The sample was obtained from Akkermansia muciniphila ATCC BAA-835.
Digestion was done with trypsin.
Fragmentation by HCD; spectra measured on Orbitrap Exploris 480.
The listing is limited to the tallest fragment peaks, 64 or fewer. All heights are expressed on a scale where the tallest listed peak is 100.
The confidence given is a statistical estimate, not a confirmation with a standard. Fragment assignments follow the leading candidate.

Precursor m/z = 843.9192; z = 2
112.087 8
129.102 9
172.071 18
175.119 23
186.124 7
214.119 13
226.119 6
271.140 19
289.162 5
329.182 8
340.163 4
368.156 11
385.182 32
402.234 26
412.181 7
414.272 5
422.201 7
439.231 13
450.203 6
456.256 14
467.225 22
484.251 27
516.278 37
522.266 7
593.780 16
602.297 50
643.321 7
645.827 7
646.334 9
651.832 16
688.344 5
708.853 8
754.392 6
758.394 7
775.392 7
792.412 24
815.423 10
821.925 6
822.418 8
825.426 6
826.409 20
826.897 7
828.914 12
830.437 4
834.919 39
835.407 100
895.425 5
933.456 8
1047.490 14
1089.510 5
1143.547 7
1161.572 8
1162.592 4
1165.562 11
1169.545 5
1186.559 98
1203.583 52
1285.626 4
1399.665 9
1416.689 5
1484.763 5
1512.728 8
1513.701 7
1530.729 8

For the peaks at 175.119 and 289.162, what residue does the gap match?
Observed difference: 114.043. Matching residue: asparagine (N). Residue mass: 114.043.

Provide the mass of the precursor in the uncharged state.
1685.824 Da, which is the difference m/z − 1.00728 multiplied by 2.

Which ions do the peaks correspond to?
112.087 (imm. R-NH3); 172.071 (b2); 175.119 (y1); 186.124 (int NV-CO); 214.119 (int NV); 271.140 (b3); 289.162 (y2); 368.156 (b4-NH3); 385.182 (b4); 412.181 (int PGQE); 456.256 (a5); 467.225 (b5-NH3); 484.251 (b5); 593.780 (y10-NH3++); 602.297 (y10++); 643.321 (y11-NH3++); 651.832 (y11++); 708.853 (y12++); 758.394 (y13++); 775.392 (y6-NH3); 792.412 (y6); 834.919 (precursor-H2O++); 835.407 (precursor-NH3++); 895.425 (b9); 1089.510 (y9-NH3); 1186.559 (y10-NH3); 1203.583 (y10); 1285.626 (y11-NH3); 1399.665 (y12-NH3); 1416.689 (y12); 1512.728 (b14)

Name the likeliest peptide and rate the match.
GNVNVPGQESPYRNR (99%)